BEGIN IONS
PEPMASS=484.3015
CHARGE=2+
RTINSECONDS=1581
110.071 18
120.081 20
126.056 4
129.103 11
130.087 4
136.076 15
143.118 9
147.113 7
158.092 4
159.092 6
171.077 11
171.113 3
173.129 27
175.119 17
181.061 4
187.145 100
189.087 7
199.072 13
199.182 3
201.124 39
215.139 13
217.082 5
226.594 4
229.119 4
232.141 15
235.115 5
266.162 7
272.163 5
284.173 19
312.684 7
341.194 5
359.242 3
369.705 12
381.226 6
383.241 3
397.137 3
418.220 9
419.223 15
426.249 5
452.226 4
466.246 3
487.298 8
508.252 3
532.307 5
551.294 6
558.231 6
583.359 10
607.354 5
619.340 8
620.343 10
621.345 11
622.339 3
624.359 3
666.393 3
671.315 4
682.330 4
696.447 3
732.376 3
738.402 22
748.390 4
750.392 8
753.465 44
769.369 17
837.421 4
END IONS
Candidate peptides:
#1 TIGISLVHK: 99%
Modifications: none | Formula: C44H78N12O12 | Bonds covered: 6 of 8 | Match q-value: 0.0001
Assignments: 147.11 -> y1, 284.17 -> y2, 383.24 -> y3, 583.36 -> y5, 696.45 -> y6, 753.47 -> y7, 215.14 -> b2, 272.16 -> b3, 129.10 -> y1-H2O, 130.09 -> y1-NH3, 266.16 -> y2-H2O, 187.15 -> a2, 110.07 -> H immonium

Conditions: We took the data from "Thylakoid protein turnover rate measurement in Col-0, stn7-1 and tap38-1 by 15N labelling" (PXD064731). Derived from Arabidopsis thaliana. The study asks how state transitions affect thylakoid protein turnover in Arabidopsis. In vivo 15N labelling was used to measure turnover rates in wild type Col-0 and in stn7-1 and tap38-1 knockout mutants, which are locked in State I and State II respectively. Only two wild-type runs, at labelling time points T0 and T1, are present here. Sample details: strain: Col-0; genotype: wild type; treatment: 15N metabolic labelling. The proteins were cleaved with trypsin. Setup: Orbitrap Exploris 240, HCD.